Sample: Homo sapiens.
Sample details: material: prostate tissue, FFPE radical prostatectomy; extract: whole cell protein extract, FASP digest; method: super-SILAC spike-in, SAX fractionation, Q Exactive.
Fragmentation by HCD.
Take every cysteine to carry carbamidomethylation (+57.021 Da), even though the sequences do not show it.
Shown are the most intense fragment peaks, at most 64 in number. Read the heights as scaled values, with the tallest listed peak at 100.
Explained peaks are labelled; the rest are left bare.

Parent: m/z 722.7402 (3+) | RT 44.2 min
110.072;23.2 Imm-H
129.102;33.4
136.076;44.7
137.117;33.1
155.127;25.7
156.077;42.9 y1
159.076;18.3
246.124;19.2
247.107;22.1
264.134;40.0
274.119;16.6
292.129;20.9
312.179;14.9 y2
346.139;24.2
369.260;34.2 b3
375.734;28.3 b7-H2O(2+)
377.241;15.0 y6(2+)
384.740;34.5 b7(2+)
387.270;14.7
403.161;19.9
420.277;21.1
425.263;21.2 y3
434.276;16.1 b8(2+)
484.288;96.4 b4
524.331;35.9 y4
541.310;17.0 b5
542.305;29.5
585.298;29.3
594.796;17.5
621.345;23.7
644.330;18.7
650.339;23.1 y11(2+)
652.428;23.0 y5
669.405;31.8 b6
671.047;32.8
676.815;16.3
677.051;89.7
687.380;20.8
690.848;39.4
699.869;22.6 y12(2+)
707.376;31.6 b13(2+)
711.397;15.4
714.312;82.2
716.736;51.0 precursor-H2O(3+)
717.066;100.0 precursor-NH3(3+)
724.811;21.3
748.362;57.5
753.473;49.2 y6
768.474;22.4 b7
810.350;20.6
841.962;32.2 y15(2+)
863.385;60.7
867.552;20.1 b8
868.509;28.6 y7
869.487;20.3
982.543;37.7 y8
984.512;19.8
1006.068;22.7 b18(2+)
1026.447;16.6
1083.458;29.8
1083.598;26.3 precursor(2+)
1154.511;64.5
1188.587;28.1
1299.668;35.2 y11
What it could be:
1. RIVDGKVVSETNDTKVLRH (prob. 99%)
Calculated mass: 2165.1917 Da
From protein: Keratin, type I cytoskeletal 18 (KRT18, P05783)
Protein positions: 412-430
Taxon: Homo sapiens
Order not shown by the fragments: R1-V3, S9-T11